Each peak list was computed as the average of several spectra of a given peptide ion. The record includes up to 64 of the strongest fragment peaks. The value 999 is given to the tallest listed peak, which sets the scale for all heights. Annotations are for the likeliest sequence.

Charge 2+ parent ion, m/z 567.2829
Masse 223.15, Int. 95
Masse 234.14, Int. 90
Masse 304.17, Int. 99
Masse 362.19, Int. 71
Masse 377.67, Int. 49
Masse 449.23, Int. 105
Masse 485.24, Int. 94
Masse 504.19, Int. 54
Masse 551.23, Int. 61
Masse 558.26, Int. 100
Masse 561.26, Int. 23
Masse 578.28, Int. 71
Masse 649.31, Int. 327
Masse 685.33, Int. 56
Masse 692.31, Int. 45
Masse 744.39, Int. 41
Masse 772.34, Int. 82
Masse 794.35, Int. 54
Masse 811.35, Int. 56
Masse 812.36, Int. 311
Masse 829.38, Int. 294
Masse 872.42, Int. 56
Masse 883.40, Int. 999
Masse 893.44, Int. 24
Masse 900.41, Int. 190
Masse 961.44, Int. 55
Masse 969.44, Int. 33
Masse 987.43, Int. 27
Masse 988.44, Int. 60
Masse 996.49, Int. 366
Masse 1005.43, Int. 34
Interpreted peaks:
* 234.14 = y2 +SK
* 362.19 = y4 +GA
* 449.23 = y5 +S
* 578.28 = y6 +E
* 649.31 = y7 +A
* 812.36 = y8 +Y
* 883.40 = y9 +A
* 996.49 = y10 +L
* 485.24 = b4
* 685.33 = b6 +AE
* 772.34 = b7 +S
* 829.38 = b8 +G
* 900.41 = b9 +A
* 987.43 = b10 +S
* 794.35 = y8-18
* 304.17 = b3-18
* 377.67 = b7-18^2
* 811.35 = b8-18
* 969.44 = b10-18
* 223.15 = a2
* 872.42 = a9
* 558.26 = parent-18^2
Putative peptide: HLAYAESGASK
Probability correct: 0.99
Competing matches: none close
Elemental formula: C49H76N14O17
Intensity explained: 90%
Order taken from the database: none

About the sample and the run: Sampled organism(s): Zea mays. The technique used to fragment the peptides was CID.